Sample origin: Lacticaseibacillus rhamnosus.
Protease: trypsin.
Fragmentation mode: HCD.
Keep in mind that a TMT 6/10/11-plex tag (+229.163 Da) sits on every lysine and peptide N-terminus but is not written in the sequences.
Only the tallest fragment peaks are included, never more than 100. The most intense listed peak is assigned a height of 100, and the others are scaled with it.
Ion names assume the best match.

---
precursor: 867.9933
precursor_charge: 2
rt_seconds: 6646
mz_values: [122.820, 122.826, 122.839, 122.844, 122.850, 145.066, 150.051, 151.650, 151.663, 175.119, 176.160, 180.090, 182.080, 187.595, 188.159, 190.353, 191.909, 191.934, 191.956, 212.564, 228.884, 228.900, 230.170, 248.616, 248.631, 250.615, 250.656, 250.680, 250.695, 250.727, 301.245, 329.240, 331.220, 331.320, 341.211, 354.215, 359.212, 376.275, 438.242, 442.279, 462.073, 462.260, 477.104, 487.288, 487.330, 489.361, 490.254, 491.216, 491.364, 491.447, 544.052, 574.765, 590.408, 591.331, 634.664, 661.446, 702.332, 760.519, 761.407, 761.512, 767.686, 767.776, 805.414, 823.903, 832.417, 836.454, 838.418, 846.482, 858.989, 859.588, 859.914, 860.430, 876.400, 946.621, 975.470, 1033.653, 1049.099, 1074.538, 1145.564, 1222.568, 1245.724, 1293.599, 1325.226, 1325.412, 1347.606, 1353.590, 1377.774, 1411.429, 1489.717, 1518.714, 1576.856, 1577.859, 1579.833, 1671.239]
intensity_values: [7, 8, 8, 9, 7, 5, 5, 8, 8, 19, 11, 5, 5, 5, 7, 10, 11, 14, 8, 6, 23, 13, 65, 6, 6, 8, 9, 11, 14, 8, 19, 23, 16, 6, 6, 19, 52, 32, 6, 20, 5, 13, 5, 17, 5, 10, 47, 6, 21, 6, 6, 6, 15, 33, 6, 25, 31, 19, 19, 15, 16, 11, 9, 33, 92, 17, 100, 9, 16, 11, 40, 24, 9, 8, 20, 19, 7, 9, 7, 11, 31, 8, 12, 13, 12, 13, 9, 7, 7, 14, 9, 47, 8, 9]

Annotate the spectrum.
{"whole tag": 230.170, "a1+": 331.220, "b1+": 359.212, "y1+": 376.275, "a2+": 462.260, "y2+": 489.361, "b2+": 490.254, "y3+": 590.408, "y4+": 661.446, "b4+": 702.332, "y5+": 760.519, "precursor-H2O++": 858.989, "y6+": 859.588, "b6+": 876.400, "y7+": 946.621, "b7+": 975.470, "y8+": 1033.653, "b8+": 1074.538, "b9+": 1145.564, "y10+": 1245.724}

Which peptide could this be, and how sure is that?
EMPDSSVVATLK
ID confidence: 0.99

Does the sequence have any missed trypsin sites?
No missed cleavages.